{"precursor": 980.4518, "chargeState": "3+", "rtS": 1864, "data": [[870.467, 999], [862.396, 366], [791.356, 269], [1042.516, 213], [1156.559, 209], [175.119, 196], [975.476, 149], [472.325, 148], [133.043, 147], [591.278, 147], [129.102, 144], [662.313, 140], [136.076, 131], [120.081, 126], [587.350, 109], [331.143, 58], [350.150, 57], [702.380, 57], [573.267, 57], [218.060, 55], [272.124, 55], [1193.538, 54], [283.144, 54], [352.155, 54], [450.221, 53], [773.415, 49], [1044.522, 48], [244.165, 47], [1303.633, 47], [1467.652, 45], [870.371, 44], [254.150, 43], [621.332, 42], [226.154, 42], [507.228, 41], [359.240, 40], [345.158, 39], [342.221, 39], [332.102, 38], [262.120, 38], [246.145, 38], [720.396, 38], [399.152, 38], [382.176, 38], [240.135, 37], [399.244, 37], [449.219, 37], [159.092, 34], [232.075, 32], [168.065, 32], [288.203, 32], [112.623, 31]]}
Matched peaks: 175.119 [y1], 288.203 [y2], 359.240 [y3], 472.325 [y4], 587.350 [y5], 702.380 [y6], 773.415 [y7], 870.467 [y8], 1042.516 [y10], 1156.559 [y11], 1303.633 [y12], 254.150 [b2], 591.278 [b5], 662.313 [b6], 791.356 [b7], 862.396 [b8], 975.476 [b9], 573.267 [b5-H2O], 129.102 [a1], 226.154 [a2], 218.060 [int C[Carbamidomethyl]G], 262.120 [int NF], 272.124 [int PSS], 331.143 [int LC[Carbamidomethyl]G], 332.102 [int C[Carbamidomethyl]GN], 345.158 [int ALC[Carbamidomethyl]], 399.152 [int DPAD], 120.081 [F immonium], 133.043 [C(cam) immonium], 136.076 [Y immonium]
Top candidate: [Carbamidomethyl]-VPSSYAEALC[Carbamidomethyl]GLC[Carbamidomethyl]GNFNGDPADDLALR
ID confidence: medium
Observed mass: 2938.334 Da

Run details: Taxonomy: Homo sapiens. The sample: material: sputum. The digesting enzyme was trypsin. Spectra were acquired on Q Exactive HF.